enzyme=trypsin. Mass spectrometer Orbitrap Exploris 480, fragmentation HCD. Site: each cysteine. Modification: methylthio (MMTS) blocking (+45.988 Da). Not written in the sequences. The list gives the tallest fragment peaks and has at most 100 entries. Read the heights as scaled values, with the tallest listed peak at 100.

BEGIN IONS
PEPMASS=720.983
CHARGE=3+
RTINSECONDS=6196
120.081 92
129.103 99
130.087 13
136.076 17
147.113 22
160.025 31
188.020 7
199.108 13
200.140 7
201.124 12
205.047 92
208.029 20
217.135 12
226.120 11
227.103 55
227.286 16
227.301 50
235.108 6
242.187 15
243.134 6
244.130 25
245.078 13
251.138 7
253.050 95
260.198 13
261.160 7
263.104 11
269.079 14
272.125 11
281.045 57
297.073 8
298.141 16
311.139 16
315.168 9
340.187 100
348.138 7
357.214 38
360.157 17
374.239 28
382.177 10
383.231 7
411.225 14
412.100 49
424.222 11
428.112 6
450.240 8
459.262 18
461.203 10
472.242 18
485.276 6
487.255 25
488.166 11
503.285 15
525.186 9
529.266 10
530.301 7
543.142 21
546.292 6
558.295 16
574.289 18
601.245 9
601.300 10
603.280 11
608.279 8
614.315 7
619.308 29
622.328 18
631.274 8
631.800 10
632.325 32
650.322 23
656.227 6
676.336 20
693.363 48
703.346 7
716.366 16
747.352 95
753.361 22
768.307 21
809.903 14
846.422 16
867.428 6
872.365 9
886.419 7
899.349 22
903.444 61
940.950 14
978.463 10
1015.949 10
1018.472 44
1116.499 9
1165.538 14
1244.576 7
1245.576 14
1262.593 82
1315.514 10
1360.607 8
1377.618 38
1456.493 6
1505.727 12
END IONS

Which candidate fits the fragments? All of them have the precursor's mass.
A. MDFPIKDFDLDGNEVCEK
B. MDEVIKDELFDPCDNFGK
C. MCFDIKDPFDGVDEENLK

C
Series b and y, matched ions: 1 for A, 3 for B and 23 for C.

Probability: 99%
Interpreted peaks: {"147.11": "y1", "260.20": "y2", "374.24": "y3", "503.29": "y4", "632.33": "y5", "747.35": "y6", "846.42": "y7", "903.44": "y8", "1018.47": "y9", "1165.54": "y10", "1262.59": "y11", "631.80": "y11^2+", "1377.62": "y12", "1505.73": "y13", "753.36": "y13^2+", "809.90": "y14^2+", "940.95": "y16^2+", "281.05": "b2", "428.11": "b3", "543.14": "b4", "656.23": "b5", "899.35": "b7", "1315.51": "b11", "129.10": "y1-18", "130.09": "y1-17", "242.19": "y2-18", "357.21": "y3-17", "485.28": "y4-18", "614.32": "y5-18", "886.42": "y8-17", "1244.58": "y11-18", "1245.58": "y11-17", "253.05": "a2", "235.11": "internal FD-28", "244.13": "internal KD", "245.08": "internal DE", "263.10": "internal FD", "269.08": "internal CF-28", "272.13": "internal DGV", "297.07": "internal CF", "360.16": "internal DPF", "412.10": "internal CFD", "472.24": "internal DIKD", "488.17": "internal DEEN", "525.19": "internal CFDI", "631.27": "internal PFDGVD", "120.08": "Imm-F"}